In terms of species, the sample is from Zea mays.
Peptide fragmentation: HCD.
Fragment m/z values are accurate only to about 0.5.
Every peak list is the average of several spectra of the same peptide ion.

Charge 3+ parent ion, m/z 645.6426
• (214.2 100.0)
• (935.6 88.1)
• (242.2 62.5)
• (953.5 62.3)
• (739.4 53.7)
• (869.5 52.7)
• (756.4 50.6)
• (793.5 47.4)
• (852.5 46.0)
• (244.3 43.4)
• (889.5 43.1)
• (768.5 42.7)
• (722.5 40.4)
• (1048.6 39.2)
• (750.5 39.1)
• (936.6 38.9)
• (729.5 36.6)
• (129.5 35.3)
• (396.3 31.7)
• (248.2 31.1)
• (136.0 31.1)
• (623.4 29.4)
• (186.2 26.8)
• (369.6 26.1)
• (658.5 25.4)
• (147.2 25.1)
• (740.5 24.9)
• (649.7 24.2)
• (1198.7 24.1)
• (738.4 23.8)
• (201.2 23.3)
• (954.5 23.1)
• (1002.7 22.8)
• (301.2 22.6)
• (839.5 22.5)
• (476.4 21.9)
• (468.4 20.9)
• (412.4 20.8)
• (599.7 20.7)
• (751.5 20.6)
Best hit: QAM[+15.9949]HNTGILC[+57.0215]AVM[+15.9949]LDTK - 0.99
PTMs: oxidation on M3, carbamidomethylation on C10 and oxidation on M13
Monoisotopic mass: 1933.9060 Da
Bond coverage: 9 of 16
Residues the ladder does not order: Q1-G7, L14-D15
Peak assignments: 147.2: y1; 248.2: y2; 468.4: y8-H2O++; 476.4: y4; 623.4: y5; 722.5: y6; 738.4: b7-H2O; 739.4: b7-NH3; 740.5: b7-NH3 isotope; 756.4: b7; 793.5: y7; 869.5: b8; 953.5: y8; 954.5: y8 isotope